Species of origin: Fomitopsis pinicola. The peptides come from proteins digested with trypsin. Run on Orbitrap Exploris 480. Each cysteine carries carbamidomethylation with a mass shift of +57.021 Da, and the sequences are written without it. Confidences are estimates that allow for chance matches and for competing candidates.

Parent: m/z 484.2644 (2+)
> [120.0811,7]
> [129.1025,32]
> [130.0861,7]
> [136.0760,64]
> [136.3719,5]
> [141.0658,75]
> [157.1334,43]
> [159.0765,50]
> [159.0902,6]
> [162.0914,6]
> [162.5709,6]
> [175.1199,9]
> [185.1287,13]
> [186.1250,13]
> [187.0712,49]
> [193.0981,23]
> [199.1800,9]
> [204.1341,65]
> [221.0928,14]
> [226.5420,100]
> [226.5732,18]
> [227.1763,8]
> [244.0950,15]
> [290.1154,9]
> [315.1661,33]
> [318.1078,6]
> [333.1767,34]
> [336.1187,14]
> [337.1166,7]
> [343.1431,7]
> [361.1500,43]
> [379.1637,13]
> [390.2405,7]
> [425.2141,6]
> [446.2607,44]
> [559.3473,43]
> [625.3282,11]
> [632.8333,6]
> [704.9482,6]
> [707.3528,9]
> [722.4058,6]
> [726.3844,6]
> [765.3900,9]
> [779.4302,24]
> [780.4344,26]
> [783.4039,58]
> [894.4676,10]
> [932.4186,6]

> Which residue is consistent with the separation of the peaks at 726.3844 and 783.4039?
The gap equals 57.0195 and corresponds to glycine (G), which has a residue mass of 57.0215.

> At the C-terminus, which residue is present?
Arginine (R).

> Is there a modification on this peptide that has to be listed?
Negative.

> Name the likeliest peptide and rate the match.
ALGTSLSYR
Reliability: 0.99

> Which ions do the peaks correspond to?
{"136.0760": "imm. Y", "157.1334": "a2", "175.1199": "y1", "185.1287": "b2", "425.2141": "y3", "625.3282": "y5", "726.3844": "y6", "765.3900": "y7-H2O", "783.4039": "y7"}
Likely interfering peptide: ADGYILEGK [z=2] - b2 187.0712, y2 204.1341, b3 244.0950, y3 333.1767, y4 446.2607, y5 559.3473, y6 722.4058, y7 779.4302